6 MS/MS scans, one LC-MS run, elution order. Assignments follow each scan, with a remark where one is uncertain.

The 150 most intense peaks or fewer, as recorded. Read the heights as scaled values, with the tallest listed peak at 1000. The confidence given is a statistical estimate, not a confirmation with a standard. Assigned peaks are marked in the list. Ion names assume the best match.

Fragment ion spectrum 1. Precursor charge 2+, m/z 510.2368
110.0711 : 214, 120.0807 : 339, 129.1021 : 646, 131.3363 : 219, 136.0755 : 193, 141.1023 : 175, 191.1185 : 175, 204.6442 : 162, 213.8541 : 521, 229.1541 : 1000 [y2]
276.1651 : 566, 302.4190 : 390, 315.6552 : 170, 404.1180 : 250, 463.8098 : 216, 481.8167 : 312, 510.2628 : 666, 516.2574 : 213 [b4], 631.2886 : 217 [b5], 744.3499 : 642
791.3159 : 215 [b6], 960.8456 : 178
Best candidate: KVC[Carbamidomethyl]QDC[Carbamidomethyl]PL
Probability: 80%
Close rivals: something else, 20%

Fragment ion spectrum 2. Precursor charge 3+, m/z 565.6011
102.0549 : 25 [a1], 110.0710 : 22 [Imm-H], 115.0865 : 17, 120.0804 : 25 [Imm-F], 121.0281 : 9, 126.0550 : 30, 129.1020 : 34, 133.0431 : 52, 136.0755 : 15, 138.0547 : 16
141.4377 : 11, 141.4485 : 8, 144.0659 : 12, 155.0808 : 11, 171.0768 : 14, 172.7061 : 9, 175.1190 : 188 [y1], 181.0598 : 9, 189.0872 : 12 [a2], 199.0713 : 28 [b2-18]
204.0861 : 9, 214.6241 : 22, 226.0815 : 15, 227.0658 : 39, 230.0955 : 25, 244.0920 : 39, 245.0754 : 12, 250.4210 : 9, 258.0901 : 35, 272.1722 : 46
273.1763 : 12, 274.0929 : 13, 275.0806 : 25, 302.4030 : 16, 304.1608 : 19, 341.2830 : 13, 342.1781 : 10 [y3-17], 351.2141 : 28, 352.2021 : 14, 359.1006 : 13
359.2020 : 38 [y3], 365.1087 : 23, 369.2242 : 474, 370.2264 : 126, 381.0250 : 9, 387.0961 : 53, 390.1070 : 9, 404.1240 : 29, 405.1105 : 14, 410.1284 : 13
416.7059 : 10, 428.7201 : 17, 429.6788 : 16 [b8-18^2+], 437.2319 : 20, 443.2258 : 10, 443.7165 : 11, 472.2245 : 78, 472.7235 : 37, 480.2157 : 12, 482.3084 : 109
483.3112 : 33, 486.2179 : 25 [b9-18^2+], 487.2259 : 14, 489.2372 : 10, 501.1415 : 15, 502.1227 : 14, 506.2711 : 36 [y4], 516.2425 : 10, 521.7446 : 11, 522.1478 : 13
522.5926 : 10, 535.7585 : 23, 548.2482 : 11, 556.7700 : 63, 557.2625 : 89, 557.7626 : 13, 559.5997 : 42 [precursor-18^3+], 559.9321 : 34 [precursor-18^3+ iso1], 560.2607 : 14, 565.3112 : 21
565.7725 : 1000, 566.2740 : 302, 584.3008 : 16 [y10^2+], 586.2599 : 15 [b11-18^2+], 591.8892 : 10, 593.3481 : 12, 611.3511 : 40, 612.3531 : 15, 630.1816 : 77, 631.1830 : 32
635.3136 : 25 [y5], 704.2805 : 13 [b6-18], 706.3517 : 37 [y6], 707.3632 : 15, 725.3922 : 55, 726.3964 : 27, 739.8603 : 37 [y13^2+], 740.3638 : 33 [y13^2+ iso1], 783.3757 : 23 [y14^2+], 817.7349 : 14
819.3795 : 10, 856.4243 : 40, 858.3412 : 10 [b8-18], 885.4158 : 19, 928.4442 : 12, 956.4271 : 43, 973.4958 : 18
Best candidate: ESSSHH[Carbamidomethyl]PGIAEFPSR
Probability: 65%
Close rivals: ESSSH[Carbamidomethyl]HPGIAEFPSR, 5%; something else, 30%

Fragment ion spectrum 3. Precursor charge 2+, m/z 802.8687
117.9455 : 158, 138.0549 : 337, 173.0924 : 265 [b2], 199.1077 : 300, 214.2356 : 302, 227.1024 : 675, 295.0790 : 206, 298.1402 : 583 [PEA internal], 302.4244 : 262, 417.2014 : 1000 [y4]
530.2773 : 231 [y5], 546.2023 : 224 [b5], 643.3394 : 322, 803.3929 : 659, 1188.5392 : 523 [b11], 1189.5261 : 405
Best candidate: ATEDEGSEQKIPEAT
Probability: 90%

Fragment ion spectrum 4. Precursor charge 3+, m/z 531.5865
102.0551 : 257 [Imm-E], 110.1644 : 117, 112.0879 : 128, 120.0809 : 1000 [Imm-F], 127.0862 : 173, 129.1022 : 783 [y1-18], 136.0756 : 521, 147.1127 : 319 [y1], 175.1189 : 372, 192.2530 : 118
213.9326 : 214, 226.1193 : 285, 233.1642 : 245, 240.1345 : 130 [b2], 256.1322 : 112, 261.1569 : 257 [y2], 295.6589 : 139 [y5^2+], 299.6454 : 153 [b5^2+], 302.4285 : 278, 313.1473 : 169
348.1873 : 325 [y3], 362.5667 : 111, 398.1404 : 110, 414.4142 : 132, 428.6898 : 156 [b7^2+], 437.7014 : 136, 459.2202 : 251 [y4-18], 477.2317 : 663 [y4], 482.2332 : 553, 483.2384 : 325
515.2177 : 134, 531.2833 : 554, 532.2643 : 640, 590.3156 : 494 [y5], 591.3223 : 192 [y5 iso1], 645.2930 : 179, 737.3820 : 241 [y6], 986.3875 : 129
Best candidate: [Delta:H(2)C(2)]-VNKDDEEFIESNK
Probability: 85%
Close rivals: something else, 15%

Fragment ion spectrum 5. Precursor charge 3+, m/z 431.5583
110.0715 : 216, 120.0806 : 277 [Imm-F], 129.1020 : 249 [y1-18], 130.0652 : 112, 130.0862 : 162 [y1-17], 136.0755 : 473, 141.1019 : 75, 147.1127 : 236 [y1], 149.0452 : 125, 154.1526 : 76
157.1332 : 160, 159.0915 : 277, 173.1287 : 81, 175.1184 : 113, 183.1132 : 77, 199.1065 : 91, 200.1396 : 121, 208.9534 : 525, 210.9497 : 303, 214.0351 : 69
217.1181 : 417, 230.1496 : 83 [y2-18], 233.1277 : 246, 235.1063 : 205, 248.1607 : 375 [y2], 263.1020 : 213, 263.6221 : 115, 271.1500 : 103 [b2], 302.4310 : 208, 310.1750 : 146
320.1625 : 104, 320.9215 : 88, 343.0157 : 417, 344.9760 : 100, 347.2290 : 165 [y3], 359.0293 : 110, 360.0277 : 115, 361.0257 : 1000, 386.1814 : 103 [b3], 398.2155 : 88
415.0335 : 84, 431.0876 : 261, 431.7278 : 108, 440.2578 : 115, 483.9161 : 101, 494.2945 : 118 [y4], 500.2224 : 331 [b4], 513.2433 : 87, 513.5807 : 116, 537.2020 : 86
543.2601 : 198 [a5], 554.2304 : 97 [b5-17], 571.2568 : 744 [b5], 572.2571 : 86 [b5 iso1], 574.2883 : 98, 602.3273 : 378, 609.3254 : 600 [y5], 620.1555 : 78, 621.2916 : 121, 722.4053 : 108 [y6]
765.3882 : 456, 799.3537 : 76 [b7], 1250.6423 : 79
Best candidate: NRN[Deamidated]NALDFVTK
Probability: 80%
Close rivals: NRNN[Deamidated]ALDFVTK, 10%; N[Deamidated]RNNALDFVTK, 5%

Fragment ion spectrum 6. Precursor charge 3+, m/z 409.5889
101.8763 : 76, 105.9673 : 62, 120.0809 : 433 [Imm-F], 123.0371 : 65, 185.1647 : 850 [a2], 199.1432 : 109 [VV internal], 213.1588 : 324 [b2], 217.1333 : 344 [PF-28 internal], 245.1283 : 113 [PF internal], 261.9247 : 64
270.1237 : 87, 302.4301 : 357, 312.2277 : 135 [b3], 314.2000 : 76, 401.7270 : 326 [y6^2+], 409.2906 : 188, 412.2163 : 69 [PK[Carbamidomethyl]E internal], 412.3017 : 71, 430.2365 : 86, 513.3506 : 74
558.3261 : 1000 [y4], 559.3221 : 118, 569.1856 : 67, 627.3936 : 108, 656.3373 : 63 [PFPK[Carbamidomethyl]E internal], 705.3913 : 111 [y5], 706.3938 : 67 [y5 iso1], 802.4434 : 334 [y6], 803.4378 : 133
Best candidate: LVVLPFPK[Carbamidomethyl]EK
Probability: 50%
Close rivals: LVVLPFPKEK[Carbamidomethyl], 20%; something else, 30%

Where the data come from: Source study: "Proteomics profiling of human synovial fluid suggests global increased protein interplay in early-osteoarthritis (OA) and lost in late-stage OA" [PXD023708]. The sample was prepared from Homo sapiens. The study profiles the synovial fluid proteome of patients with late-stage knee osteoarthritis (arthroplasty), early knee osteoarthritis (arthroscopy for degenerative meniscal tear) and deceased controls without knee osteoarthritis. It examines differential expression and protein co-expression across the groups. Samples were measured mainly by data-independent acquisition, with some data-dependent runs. The sample: material: synovial fluid; clinical group: knee osteoarthritis. Proteins were digested with trypsin. Acquisition details: instrument Q Exactive HF-X, fragmentation HCD.